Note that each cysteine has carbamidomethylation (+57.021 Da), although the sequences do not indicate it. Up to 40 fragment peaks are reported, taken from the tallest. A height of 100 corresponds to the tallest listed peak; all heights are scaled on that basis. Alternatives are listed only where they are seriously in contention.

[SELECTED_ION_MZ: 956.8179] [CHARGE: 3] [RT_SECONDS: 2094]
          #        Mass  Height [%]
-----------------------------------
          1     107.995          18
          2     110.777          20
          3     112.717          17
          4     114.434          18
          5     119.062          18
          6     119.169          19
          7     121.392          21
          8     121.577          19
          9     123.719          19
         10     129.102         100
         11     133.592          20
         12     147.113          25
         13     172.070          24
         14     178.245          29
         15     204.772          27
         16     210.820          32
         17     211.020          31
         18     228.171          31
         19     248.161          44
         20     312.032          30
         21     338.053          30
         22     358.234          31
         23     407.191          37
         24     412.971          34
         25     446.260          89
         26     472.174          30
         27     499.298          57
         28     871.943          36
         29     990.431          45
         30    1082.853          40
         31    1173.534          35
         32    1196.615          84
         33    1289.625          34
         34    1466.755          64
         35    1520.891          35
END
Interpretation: KVTSANCNDLSVINGVSGTVKYDPTTK
Estimated confidence: highly likely, 90%
Chemical formula: C121H202N34O44S
Monoisotopic mass: 2867.4335 Da
Intensity explained: 45%
Cleavages seen: 8 of 26
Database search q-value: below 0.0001
Neutral mass: 2867.432 Da
Residues whose order the peaks leave open: K1-V2, T3-D9, L10-V12, N14-V16, S17-D23, P24-T25
Peak assignments: y1 at 147.113; y2 at 248.161; y4 at 446.260; y11 at 1196.615; y14 at 1466.755; b2 at 228.171; b9 at 990.431; b12 at 1289.625; y1-H2O at 129.102; internal KYD at 407.191

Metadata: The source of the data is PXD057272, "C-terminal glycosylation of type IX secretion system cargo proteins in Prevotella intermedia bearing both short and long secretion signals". The sample was obtained from Prevotella intermedia ATCC 25611 = DSM 20706. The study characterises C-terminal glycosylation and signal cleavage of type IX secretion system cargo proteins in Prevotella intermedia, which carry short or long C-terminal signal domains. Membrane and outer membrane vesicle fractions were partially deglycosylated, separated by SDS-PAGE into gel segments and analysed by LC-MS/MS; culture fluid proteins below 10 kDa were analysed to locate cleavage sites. Conditions of this sample: strain: ATCC 25611; medium: brain-heart infusion and tryptic soy broth with hemin, vitamin K and cysteine; time: 24 h growth. Protein digestion was performed with trypsin. These spectra were measured on Orbitrap Fusion Lumos.